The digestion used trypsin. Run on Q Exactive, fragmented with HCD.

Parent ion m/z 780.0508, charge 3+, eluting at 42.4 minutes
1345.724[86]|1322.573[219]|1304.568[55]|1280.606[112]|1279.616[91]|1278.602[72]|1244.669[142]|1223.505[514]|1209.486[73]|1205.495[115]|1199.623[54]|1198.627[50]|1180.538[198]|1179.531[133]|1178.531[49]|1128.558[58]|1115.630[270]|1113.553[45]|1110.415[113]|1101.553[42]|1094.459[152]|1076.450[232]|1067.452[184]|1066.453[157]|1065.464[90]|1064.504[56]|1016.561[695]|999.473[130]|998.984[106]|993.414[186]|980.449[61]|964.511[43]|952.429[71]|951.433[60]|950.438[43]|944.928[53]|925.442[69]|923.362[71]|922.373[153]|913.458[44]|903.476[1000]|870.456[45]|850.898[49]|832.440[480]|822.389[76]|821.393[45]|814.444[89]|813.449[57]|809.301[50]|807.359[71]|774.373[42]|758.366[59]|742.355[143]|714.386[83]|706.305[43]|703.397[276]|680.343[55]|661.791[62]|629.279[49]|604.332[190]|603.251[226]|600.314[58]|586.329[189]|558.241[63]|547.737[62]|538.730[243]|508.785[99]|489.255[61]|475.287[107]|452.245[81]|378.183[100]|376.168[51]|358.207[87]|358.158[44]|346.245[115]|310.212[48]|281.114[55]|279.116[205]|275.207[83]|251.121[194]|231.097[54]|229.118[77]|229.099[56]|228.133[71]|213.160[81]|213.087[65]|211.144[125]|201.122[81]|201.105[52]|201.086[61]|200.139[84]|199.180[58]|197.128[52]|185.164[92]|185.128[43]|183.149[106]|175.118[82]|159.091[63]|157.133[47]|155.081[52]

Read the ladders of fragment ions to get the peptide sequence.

With m/z 780.0508 and charge 3+, the precursor has a neutral mass of 2337.131 Da.

y ions in order from the C-terminus, measured from water plus a proton (19.018):
y2 275.207: +256.189 = possibly K + K
y3 346.245: +71.038 = A
y4 475.287: +129.042 = E
y5 604.332: +129.045 = E
y6 703.397: +99.065 = V
y7 832.440: +129.043 = E
y8 903.476: +71.036 = A
y9 1016.561: +113.085 = L/I
y10 1115.630: +99.069 = V
y11 1244.669: +129.039 = possibly E
y12 1345.724: +101.055 = T
What remains between the final y ion and the whole peptide (MH+)? 992.41 = residues not identified by this step

For the b series, read from the N-terminus and start from a proton (1.007):
b2 211.144: +210.137 = tentatively L/I + P, order unknown
b4 489.255: +278.111 = tentatively F + M, order unknown
b6 706.305: +217.050 = tentatively C(+57.02) + G, order unknown
b7 807.359: +101.054 = T
b8 922.373: +115.014 = D
b9 993.414: +71.041 = A
b10 1094.459: +101.045 = T
b11 1223.505: +129.046 = possibly E
b12 1322.573: +99.068 = V

So far the sequence reads <gap 210.137><gap 278.111><gap 217.050>TDAT<gap 129.046>VLAEVEEA<gap 256.189>, with masses in place of the unread parts. L = Leu or Ile.

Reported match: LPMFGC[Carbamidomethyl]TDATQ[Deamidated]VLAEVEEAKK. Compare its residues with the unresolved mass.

Gap 210.137 -> LP (210.137)
Gap 278.111 -> MF (278.109)
Gap 217.050 -> GC[Carbamidomethyl] (217.052)
Gap 129.046 -> Q[Deamidated] (129.043)
Gap 256.189 -> KK (256.190)
Its calculated mass is 2337.123 Da, and the precursor gives 2337.131.

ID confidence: 0.98
Explained peaks: y2 275.207, y3 346.245, y4 475.287, y5 604.332, y6 703.397, y7 832.440, y8 903.476, y8 2+ 452.245, y9 1016.561, y9 2+ 508.785, y10 1115.630, y11 1244.669, y12 1345.724, y17 2+ 925.442, y18 2+ 998.984, y19 2+ 1064.504, y20 3+ 742.355, b2 211.144, b4 489.255, b6 706.305, b7 807.359, b8 922.373, b9 993.414, b10 1094.459, b11 1223.505, b12 1322.573, b10-H2O 1076.450, b11-H2O 1205.495, b12-H2O 1304.568, a2 183.149, p-NH3 3+ 774.373, int. LA-CO 157.133, int. LA 185.128, int. VL-CO 185.164, int. AK 200.139, int. AE 201.086, int. PM-CO 201.105, int. Q[Deamidated]V-CO 201.122, int. TQ[Deamidated]-H2O 213.087, int. VL 213.160, int. PM 229.099, int. Q[Deamidated]V 229.118, int. TQ[Deamidated] 231.097, int. MF-CO 251.121, int. MF 279.116, int. EVE 358.158, int. PMF 376.168